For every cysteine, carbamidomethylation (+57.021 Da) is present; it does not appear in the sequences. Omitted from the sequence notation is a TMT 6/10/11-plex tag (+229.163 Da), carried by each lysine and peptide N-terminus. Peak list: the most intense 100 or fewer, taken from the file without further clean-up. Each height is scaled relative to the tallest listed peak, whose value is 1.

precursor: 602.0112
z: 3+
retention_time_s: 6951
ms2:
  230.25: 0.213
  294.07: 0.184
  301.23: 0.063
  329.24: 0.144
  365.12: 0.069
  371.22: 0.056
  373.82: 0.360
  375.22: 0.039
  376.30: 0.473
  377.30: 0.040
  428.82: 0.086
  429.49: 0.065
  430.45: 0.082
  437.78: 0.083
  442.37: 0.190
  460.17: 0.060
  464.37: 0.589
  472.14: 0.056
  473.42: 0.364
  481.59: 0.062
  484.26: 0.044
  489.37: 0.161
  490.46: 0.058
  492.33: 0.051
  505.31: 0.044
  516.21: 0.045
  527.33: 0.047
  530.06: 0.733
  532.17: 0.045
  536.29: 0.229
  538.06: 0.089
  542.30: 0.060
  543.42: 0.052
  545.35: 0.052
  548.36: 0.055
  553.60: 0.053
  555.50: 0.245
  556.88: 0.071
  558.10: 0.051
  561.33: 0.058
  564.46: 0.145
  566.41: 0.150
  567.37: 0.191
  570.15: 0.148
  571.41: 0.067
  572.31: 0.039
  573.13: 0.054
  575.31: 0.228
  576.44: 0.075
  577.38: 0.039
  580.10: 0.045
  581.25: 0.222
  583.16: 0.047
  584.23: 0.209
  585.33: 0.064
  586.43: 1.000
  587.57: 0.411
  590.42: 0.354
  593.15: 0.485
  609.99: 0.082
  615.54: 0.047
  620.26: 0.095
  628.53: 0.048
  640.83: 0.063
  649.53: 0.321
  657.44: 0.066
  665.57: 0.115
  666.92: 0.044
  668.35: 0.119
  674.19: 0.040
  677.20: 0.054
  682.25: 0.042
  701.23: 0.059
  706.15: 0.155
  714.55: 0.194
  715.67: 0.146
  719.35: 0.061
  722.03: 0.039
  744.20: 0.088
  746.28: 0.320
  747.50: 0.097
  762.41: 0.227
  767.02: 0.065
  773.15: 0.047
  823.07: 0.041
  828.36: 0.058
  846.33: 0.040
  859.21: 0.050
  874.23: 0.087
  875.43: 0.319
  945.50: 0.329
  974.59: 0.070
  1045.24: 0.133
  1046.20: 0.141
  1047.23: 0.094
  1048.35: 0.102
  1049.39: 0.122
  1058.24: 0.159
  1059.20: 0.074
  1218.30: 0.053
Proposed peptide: TQQWTAICPLK
ID confidence: 99%
Precursor mass error: -0.1 ppm; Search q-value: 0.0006; Source protein: Gigaxonin (GAN, Q9H2C0); Residues: 445-455; Species: Homo sapiens; Observed mass: 1803.012 Da
Explained peaks: y3 (586.43), b7++ (530.06), b6-H2O++ (464.37), y1 (376.30), y3 M+1 (587.57), b6++ (473.42), y4++ (373.82), b6 (945.50), b9-H2O++ (649.53), y4 (746.28), y2 (489.37), b5-H2O++ (428.82), b5++ (437.78), y5++ (430.45), b8++ (609.99), y2 M+1 (490.46), y1 M+1 (377.30)

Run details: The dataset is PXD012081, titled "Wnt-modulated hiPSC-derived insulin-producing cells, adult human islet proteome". Derived from Homo sapiens. Sample details: run type: fraction series; material: hiPSC-derived pancreatic endocrine cells and adult pancreatic islets (mixed in TMT pool); extract: basic pH reversed-phase peptide fraction. The sample was digested using trypsin. Mass spectrometer: Orbitrap Fusion. Fragmentation method: CID. The fragment scans are low resolution (about ±0.5 m/z).